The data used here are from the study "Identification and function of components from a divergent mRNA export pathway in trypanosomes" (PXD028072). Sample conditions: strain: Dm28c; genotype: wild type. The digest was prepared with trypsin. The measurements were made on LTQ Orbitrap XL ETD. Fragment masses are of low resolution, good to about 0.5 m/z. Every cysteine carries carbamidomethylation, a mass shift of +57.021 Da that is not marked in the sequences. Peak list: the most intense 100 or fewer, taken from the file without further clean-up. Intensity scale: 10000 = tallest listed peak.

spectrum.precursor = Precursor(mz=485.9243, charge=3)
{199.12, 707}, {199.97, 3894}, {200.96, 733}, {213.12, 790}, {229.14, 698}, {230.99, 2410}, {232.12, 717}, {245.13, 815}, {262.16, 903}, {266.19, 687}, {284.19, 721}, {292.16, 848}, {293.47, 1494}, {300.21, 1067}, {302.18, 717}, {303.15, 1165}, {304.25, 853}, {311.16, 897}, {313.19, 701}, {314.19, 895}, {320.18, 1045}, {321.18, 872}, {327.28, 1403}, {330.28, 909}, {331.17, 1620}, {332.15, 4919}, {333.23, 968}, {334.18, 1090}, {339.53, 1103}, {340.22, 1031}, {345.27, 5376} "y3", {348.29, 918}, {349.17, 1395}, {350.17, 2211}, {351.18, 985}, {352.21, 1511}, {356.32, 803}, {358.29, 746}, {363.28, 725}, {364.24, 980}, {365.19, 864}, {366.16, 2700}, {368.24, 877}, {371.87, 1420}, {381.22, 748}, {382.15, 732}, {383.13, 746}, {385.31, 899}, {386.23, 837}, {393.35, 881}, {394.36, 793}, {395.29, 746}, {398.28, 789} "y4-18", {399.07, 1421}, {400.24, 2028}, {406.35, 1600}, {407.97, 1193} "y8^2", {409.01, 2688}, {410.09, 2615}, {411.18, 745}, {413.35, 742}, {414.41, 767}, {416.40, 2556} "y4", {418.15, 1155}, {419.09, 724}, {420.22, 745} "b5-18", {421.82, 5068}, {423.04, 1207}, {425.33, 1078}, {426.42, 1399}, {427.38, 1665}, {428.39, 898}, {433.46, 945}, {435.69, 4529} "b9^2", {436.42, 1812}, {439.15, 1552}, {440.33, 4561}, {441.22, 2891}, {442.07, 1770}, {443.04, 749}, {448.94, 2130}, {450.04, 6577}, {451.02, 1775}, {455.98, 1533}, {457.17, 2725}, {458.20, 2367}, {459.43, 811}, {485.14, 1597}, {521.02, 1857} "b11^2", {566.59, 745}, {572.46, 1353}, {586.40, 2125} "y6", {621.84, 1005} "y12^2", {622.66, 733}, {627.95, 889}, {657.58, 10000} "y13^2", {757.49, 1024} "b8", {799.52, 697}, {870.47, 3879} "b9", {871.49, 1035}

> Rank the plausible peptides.
AAASHFGDLVAAPTK
P(correct): 99%